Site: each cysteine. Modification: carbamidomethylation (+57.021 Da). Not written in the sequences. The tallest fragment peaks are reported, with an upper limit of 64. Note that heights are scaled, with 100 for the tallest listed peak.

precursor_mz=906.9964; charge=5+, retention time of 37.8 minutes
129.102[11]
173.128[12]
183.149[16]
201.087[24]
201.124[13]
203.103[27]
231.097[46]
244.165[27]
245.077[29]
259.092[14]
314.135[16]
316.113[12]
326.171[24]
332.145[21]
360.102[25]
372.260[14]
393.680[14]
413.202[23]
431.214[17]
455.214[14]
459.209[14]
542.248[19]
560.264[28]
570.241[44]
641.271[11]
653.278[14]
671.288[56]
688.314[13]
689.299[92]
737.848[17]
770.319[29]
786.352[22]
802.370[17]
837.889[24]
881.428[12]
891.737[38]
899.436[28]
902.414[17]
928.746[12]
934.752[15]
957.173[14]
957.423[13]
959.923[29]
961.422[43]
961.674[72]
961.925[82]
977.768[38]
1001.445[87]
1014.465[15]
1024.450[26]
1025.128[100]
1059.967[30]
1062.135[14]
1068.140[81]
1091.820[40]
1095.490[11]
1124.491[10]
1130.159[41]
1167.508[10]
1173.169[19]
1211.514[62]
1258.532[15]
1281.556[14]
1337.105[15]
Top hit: TETVEEPIDEDAEAAEEPEKEAAEDEAEVEEEEEDKDKPK
Confidence: almost certain
PTMs: none
Chemical formula: C186H288N44O87
Theoretical neutral mass: 4529.9464 Da
Bonds covered: 26 of 39
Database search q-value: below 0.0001
Neutral mass: 4529.946 Da
Residues whose order the peaks leave open: T1-E2, P18-E21, E30-D37, P39-K40
Fragment assignments: [(129.102, "y1-H2O"), (173.128, "internal-TV-CO"), (201.087, "internal-AE"), (201.124, "internal-TV"), (203.103, "a2"), (231.097, "b2"), (244.165, "y2"), (245.077, "internal-DE"), (259.092, "internal-EE"), (314.135, "b3-H2O"), (316.113, "internal-EDA"), (326.171, "internal-PID"), (332.145, "b3"), (360.102, "internal-DED"), (372.260, "y3"), (413.202, "b4-H2O"), (431.214, "b4"), (455.214, "internal-VEEP"), (459.209, "y11^3"), (542.248, "b5-H2O"), (570.241, "internal-PIDED"), (671.288, "b6-H2O"), (688.314, "y11^2"), (689.299, "b6"), (737.848, "y12^2"), (786.352, "b7"), (802.370, "y13^2"), (837.889, "y14^2"), (881.428, "b8-H2O"), (891.737, "y23^3"), (899.436, "b8"), (902.414, "y15^2"), (934.752, "y24^3"), (959.923, "y16^2"), (977.768, "y25^3"), (1001.445, "y26^3"), (1014.465, "b9"), (1024.450, "y17^2"), (1025.128, "y27^3"), (1059.967, "y18^2"), (1068.140, "y28^3"), (1091.820, "y29^3"), (1095.490, "y19^2"), (1130.159, "y30^3"), (1173.169, "y31^3"), (1211.514, "y32^3"), (1258.532, "b11"), (1281.556, "y34^3"), (1337.105, "y23^2")]

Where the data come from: Source species: Scophthalmus maximus. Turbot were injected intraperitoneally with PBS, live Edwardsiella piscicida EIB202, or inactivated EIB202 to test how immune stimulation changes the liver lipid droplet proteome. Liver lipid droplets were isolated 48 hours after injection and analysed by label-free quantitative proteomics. Sample details: material: liver lipid droplets; time: 48 hours post-injection; treatment: PBS injection (control). The proteins were cleaved with trypsin. The spectra come from Q Exactive HF, and fragmentation was by HCD.